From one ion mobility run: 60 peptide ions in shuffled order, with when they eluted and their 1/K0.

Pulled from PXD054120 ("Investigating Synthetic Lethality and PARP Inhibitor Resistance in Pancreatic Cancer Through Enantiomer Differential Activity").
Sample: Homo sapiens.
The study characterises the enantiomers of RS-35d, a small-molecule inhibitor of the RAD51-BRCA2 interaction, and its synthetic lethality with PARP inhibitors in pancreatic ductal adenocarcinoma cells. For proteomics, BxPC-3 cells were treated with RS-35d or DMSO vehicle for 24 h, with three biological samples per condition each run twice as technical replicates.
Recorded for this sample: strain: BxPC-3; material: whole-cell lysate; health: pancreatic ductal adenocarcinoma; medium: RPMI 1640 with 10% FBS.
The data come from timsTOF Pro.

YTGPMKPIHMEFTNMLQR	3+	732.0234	37.0	0.916
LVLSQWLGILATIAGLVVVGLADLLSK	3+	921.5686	59.3	1.203
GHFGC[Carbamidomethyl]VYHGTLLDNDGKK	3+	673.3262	22.5	0.921
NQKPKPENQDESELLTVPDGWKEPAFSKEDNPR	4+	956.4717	33.4	1.107
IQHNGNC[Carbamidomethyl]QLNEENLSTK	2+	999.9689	18.2	1.134
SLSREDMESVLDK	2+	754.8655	28.6	1.016
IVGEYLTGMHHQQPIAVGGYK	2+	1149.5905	31.1	1.260
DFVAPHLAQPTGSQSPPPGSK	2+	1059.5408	28.6	1.189
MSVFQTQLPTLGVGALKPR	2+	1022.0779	45.1	1.247
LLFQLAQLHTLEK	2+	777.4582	42.5	1.088
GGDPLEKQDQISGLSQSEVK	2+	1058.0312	28.3	1.176
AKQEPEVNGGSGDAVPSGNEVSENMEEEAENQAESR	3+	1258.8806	31.8	1.052
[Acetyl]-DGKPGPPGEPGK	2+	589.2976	33.5	0.895
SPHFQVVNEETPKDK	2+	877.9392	19.2	1.128
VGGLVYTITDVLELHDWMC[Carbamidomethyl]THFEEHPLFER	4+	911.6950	58.8	1.069
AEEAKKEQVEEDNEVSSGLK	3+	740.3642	17.6	0.907
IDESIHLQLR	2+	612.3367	30.3	0.955
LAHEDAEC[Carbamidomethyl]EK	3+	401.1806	7.7	0.730
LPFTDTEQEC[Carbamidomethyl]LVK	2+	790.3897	35.4	1.092
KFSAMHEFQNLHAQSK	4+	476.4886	22.1	0.825
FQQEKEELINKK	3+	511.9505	15.2	0.795
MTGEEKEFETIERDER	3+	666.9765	25.7	0.906
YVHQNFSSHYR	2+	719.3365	14.1	1.021
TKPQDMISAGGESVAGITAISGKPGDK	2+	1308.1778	34.8	1.299
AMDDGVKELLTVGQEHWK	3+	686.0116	41.8	0.962
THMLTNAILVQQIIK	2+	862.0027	40.6	1.112
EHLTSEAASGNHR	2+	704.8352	7.6	0.985
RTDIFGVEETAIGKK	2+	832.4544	29.8	1.101
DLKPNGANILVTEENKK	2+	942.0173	25.6	1.126
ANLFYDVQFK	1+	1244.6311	30.3	1.307
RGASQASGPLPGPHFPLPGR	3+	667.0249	30.8	0.887
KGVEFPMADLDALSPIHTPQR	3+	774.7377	44.1	1.032
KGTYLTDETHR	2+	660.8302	13.3	0.955
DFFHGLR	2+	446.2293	30.5	0.798
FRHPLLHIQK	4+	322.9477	17.2	0.705
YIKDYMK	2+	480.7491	17.1	0.853
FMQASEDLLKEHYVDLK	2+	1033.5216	36.3	1.257
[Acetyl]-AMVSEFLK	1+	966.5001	51.3	1.275
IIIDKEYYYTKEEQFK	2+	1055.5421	29.8	1.232
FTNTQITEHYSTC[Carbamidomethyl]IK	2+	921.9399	25.7	1.175
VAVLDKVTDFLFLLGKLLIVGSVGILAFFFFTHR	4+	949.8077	58.9	1.170
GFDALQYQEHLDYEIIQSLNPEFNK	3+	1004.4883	58.1	1.171
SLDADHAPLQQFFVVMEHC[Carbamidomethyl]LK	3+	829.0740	53.1	1.065
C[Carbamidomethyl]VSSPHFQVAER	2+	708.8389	21.2	0.991
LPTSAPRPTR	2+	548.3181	15.3	0.866
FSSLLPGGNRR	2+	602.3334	23.4	0.931
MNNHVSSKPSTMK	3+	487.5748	7.6	0.812
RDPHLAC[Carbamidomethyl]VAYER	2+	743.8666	18.3	1.005
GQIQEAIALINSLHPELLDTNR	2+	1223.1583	56.1	1.401
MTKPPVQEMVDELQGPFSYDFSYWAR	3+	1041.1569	57.6	1.072
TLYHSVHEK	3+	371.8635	7.7	0.698
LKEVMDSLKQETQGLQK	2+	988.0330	29.5	1.234
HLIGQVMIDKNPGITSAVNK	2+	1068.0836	30.6	1.227
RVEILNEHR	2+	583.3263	14.6	0.890
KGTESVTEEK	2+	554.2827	9.9	0.858
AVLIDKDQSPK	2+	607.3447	16.7	0.959
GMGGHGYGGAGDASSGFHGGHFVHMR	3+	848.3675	21.5	1.049
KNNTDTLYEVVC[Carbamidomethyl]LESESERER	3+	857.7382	35.4	1.065
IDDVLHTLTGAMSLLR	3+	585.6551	56.0	0.883
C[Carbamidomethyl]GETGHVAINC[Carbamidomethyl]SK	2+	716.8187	14.0	1.009